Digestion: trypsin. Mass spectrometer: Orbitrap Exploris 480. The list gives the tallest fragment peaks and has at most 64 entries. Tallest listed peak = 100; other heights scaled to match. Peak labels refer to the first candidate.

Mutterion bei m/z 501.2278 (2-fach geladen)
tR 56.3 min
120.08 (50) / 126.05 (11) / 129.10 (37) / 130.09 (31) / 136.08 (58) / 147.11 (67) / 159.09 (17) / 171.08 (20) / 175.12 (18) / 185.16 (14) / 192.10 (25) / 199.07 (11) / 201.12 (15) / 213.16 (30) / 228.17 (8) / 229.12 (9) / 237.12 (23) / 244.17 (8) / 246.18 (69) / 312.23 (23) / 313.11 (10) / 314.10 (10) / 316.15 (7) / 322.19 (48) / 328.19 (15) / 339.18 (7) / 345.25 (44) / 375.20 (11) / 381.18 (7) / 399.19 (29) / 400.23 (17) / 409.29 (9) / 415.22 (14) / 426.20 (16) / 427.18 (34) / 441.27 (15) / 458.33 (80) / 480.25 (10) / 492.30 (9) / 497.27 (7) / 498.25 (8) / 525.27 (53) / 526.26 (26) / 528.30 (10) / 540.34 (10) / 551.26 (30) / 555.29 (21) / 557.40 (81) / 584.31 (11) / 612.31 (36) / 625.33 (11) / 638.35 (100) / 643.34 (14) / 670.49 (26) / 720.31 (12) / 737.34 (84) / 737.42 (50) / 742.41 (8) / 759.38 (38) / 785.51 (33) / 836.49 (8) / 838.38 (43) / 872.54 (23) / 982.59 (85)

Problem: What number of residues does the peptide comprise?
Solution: Peptide length = 7 residues.

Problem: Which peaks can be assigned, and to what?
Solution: 175.12 y1+, 322.19 y2+, 551.26 y4+, 737.34 y5+, 838.38 y6+, 720.31 y5-NH3+, 237.12 a2+, 120.08 imm(F), 136.08 imm(Y), 159.09 imm(W)

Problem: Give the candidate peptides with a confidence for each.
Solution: YTWNDFR [0.99]

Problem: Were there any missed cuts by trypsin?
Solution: No missed sites.

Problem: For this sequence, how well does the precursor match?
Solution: Using the theoretical m/z of 501.2274, one obtains an error of +0.8 ppm.

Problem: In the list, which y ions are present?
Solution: y1, y2, y4, y5 and y6.